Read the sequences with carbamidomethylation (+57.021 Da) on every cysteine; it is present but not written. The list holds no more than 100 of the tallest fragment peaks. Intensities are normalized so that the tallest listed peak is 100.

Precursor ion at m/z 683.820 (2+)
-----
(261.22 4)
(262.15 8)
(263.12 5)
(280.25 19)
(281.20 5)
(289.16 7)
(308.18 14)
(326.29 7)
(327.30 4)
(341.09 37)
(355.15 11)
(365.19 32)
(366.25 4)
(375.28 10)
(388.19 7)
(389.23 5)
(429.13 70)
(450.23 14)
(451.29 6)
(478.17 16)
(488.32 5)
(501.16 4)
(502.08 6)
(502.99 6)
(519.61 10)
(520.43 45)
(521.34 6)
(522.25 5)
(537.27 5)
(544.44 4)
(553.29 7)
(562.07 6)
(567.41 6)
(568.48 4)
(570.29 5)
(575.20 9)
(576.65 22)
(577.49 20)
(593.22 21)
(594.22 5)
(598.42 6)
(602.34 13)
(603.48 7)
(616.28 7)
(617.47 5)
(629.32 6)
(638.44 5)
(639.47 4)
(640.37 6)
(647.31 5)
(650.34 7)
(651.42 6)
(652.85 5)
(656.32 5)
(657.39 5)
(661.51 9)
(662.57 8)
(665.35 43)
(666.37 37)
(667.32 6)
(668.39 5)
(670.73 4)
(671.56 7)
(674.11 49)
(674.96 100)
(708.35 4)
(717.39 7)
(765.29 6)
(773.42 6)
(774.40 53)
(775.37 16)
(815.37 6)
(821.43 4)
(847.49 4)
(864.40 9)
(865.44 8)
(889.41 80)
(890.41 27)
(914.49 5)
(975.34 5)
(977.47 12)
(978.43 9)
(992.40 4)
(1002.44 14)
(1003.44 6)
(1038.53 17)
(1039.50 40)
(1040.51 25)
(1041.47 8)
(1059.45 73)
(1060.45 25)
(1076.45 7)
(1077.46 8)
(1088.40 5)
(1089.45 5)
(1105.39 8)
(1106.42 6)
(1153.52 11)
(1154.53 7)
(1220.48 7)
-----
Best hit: CFGLDGDNLLDK - 99%
Chemical formula: C58H91N15O21S; Explained intensity: 44%; Bond coverage: 10 of 11; Measured neutral mass: 1365.625 Da; Residues the ladder does not order: C1-F2
Labelled peaks:
262.15	y2
375.28	y3
488.32	y4
602.34	y5
717.39	y6
774.40	y7
889.41	y8
1002.44	y9
1059.45	y10
308.18	b2
365.19	b3
478.17	b4
593.22	b5
650.34	b6
765.29	b7
992.40	b9
1105.39	b10
1220.48	b11
575.20	b5-H2O
975.34	b9-NH3
1088.40	b10-NH3
450.23	a4
1077.46	a10
674.96	prec-H2O²⁺
366.25	b3+i
594.22	b5+i
603.48	y5+i
775.37	y7+i
890.41	y8+i
1003.44	y9+i
1060.45	y10+i
1106.42	b10+i

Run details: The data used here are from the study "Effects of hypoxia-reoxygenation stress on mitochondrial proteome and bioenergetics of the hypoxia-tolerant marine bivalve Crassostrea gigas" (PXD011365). The sample derives from Magallana gigas. The study asks how hypoxia-reoxygenation stress changes mitochondrial function and the mitochondrial proteome and phosphoproteome of the hypoxia-tolerant Pacific oyster. Gill mitochondria from oysters exposed to normoxia (control), 24 h hypoxia, or hypoxia followed by 1 h reoxygenation were analysed. Total mitochondrial proteome (n=3 per condition) and phosphoprotein-enriched fractions (n=5 per condition) were measured. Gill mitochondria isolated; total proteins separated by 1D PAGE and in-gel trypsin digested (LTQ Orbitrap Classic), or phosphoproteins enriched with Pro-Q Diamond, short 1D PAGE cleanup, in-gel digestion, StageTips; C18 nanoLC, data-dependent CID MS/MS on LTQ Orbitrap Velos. Cleaved with trypsin. Fragment tolerance: 0.5 m/z.